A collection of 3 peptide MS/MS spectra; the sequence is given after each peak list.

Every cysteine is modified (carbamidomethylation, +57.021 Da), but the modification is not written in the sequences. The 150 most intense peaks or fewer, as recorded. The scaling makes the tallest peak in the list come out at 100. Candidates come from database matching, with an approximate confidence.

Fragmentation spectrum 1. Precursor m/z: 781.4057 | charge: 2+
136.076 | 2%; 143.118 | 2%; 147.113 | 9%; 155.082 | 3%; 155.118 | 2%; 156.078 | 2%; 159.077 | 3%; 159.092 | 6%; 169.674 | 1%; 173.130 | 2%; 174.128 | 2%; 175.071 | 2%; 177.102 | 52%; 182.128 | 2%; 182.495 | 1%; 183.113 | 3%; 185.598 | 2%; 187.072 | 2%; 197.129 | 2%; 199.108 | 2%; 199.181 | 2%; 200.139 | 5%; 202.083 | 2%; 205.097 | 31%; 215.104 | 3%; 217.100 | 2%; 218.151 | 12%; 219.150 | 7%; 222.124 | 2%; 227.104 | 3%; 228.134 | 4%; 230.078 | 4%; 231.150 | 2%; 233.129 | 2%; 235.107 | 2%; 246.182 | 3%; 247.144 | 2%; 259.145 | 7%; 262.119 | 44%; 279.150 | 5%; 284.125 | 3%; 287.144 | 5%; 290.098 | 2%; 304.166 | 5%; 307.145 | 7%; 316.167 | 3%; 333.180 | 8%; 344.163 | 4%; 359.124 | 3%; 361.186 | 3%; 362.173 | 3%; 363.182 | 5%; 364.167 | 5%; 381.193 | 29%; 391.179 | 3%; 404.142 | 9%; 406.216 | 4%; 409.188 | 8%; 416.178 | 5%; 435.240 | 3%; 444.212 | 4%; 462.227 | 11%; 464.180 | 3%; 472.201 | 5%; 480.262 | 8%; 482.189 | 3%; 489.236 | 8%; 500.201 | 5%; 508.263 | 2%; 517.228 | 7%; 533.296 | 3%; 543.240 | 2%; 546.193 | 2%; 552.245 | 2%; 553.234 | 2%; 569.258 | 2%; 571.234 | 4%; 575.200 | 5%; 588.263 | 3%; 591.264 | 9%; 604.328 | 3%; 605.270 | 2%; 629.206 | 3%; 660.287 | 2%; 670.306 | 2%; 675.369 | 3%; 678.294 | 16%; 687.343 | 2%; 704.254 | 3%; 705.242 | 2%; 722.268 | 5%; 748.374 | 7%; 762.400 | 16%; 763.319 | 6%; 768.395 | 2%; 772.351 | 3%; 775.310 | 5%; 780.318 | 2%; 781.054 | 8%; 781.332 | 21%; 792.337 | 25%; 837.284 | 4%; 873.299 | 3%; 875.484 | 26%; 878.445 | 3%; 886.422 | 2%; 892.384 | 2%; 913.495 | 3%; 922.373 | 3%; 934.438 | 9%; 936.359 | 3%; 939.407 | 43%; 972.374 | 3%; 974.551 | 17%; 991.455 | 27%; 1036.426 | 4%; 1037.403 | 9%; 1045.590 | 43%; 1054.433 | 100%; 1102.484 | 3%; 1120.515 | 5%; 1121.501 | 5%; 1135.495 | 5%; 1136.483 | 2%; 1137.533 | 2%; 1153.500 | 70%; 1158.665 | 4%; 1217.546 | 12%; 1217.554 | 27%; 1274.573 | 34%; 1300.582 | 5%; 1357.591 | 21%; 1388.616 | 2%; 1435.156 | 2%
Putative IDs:
1) SSDNIAVLSAAADSIK (0.99)
Monoisotopic mass: 1560.7995 Da
Ion assignments:
mz,ion
147.11,y1
533.30,y5
604.33,y6
675.37,y7
762.40,y8
875.48,y9
974.55,y10
1045.59,y11
1158.67,y12
175.07,b2
290.10,b3
404.14,b4
517.23,b5
588.26,b6
500.20,b5-NH3
571.23,b6-NH3
670.31,b7-NH3

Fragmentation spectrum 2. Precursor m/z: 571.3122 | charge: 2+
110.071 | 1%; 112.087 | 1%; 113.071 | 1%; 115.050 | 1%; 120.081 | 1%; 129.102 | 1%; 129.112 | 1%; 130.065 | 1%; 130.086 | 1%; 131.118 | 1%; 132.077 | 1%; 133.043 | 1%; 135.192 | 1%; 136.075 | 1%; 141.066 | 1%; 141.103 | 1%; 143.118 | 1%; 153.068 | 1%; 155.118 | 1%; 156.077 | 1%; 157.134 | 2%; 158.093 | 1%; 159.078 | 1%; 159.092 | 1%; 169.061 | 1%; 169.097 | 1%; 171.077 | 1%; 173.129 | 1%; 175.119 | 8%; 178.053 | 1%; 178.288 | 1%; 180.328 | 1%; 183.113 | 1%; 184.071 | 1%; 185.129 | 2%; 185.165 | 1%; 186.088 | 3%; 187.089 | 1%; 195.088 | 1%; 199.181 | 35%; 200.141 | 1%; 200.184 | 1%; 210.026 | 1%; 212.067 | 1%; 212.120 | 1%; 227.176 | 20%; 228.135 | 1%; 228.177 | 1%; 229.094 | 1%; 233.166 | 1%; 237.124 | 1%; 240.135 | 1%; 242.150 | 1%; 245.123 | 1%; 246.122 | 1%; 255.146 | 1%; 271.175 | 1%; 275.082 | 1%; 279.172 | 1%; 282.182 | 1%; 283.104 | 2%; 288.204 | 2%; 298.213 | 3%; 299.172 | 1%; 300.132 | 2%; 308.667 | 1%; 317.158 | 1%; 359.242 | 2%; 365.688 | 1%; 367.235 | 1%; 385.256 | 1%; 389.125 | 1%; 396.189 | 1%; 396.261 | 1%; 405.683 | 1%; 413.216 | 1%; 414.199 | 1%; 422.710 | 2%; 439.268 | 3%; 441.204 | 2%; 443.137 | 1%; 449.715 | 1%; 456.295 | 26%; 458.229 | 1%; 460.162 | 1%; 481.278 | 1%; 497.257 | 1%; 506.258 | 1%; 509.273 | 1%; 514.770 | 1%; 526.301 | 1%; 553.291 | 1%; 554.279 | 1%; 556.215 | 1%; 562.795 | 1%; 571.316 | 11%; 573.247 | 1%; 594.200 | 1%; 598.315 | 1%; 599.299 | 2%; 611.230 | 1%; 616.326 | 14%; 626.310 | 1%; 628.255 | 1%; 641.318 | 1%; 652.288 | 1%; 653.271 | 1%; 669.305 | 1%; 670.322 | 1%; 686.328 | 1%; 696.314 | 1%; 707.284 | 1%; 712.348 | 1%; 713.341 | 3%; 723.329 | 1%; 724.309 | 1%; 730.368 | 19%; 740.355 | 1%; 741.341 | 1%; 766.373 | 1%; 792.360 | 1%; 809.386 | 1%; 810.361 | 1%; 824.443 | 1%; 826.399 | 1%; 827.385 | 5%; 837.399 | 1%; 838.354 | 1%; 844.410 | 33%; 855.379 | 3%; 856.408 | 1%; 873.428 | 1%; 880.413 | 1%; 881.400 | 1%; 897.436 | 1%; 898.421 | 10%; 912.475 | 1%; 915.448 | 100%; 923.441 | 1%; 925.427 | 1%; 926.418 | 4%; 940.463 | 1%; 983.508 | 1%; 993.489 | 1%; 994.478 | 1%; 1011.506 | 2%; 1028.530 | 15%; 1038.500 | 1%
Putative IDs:
1) ILANNCPALR (0.99)
Monoisotopic mass: 1140.6074 Da
Ion assignments:
mz,ion
175.12,y1
288.20,y2
359.24,y3
456.30,y4
616.33,y5
308.67,y5²⁺
730.37,y6
365.69,y6²⁺
844.41,y7
422.71,y7²⁺
915.45,y8
458.23,y8²⁺
1028.53,y9
514.77,y9²⁺
227.18,b2
298.21,b3
526.30,b5
686.33,b6
158.09,y1-NH3
271.18,y2-NH3
439.27,y4-NH3
599.30,y5-NH3
713.34,y6-NH3
827.39,y7-NH3
414.20,y7-NH3²⁺
898.42,y8-NH3
449.72,y8-NH3²⁺
1011.51,y9-NH3
506.26,y9-NH3²⁺
509.27,b5-NH3
669.31,b6-NH3
837.40,b8-NH3
199.18,a2
562.80,p-NH3²⁺
571.32,p²⁺
141.10,int PA-CO
157.13,int LA-CO
169.10,int PA
185.13,int LA
186.09,int AN
229.09,int NN
275.08,int NC
282.18,int PAL
299.17,int LAN
300.13,int ANN
389.13,int NNC
413.22,int LANN
460.16,int ANNC
112.09,imm R-NH3
129.11,imm R
133.04,imm C(cam)
187.09,int AN M+1
200.18,a2 M+1
228.18,b2 M+1

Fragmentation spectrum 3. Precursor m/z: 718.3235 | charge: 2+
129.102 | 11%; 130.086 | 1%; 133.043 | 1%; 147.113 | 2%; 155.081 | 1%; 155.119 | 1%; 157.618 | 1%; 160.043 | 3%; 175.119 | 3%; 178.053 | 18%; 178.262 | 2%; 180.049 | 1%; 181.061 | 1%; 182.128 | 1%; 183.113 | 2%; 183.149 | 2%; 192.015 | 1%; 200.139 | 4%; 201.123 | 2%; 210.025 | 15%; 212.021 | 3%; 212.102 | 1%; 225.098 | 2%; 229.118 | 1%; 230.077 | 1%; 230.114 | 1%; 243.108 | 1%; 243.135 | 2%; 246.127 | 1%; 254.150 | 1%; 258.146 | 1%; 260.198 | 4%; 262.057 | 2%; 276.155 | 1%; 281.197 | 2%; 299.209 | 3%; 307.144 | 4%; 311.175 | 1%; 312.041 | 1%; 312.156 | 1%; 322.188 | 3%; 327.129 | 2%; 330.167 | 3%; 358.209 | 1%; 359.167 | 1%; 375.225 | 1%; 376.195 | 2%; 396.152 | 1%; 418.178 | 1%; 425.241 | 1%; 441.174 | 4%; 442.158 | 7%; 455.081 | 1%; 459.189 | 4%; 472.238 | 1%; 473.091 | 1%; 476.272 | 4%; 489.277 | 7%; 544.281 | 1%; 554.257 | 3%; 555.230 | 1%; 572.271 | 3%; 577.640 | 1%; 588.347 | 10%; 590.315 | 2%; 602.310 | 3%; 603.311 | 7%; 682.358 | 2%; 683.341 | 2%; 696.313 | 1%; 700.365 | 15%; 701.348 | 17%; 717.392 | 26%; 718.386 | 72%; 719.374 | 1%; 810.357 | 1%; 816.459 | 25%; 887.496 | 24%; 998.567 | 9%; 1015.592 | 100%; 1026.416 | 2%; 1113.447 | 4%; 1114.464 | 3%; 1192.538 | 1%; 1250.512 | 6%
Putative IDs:
1) IAHSSENPYECK via the M+1 peak (0.85)
Monoisotopic mass: 1433.6245 Da
Ion assignments:
mz,ion
147.11,y1
307.14,y2
696.31,y5
810.36,y6
1026.42,y8
1113.45,y9
1250.51,y10
322.19,b3
129.10,y1-H2O
130.09,y1-NH3
418.18,y3-H2O
133.04,imm C(cam)

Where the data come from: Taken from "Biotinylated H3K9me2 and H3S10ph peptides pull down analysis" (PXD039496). Sample species: Mus musculus. Mouse spermatogonial stem cells were differentiated in vitro for 48 h by co-culture with testicular somatic cells, and lysates were used for pull-down with biotinylated histone H3 peptides. Unmodified H3, H3K9me2 and H3S10ph peptide baits (three replicates each) were compared to identify modification-specific binding proteins. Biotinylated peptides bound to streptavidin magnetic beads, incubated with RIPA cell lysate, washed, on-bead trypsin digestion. Proteolysis: trypsin. The instrument was Orbitrap Fusion Lumos. The peak lists were processed by MaxQuant, which moves fragments of known charge to their 1+ m/z.